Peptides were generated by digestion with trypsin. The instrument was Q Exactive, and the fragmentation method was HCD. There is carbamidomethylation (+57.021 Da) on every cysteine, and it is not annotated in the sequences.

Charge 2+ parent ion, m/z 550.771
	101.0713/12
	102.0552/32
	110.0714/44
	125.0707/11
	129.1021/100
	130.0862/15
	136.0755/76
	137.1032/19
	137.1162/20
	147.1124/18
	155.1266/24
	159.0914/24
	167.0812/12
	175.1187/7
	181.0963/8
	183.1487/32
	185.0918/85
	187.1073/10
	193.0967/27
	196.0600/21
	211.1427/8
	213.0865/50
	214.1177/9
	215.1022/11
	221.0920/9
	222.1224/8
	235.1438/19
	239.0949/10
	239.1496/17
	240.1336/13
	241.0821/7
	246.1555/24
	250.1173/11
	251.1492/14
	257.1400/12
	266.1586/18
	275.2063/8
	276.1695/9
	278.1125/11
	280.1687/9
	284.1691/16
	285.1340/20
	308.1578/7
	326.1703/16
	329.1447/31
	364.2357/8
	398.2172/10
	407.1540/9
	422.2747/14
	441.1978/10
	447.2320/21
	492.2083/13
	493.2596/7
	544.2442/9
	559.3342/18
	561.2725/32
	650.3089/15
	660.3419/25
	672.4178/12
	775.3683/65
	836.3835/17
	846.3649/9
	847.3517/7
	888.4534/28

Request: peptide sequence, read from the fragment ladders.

The precursor appears at m/z 550.771 with charge 2+; its neutral mass is 1099.527 Da.

Reading the y ions from the C-terminus, with water plus a proton (19.018) as the start:
y1 155.1266: +136.1088 = K(+8.01)
y2 284.1691: +129.0425 = E
y3 447.2320: +163.0629 = Y
y4 561.2725: +114.0405 = N
y5 660.3419: +99.0694 = V
y6 775.3683: +115.0264 = D
y7 888.4534: +113.0851 = L/I
From the last y ion to the intact peptide (MH+): 212.08 = possibly D + P (order not shown)

From a start of one proton (1.007), the b ions read from the N-terminal end:
b2 213.0865: +212.0792 = possibly D + P (order not shown)
b3 326.1703: +113.0838 = L/I
b4 441.1978: +115.0275 = D

These singly charged ions give only part of the sequence: <gap 212.0792>LDVNYEK[Label:13C(6)15N(2)]. Mass does not tell L from I, so L stands for either.

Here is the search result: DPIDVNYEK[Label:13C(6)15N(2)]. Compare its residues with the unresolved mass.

212.0792 Da is DP, whose residues add up to 212.080.
Its calculated mass is 1099.528 Da, and the precursor gives 1099.527.

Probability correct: 99%
Annotated peaks: 102.0552 E immonium | 136.0755 Y immonium | 137.1162 y(1)-H2O | 155.1266 y(1) | 185.0918 a(2) | 213.0865 b(2) | 266.1586 y(2)-H2O | 284.1691 y(2) | 308.1578 b(3)-H2O | 326.1703 b(3) | 329.1447 int DVN | 407.1540 int NYE | 441.1978 b(4) | 447.2320 y(3) | 492.2083 int DVNY | 493.2596 y(8) 2+ | 544.2442 y(4)-NH3 | 561.2725 y(4) | 660.3419 y(5) | 775.3683 y(6) | 888.4534 y(7)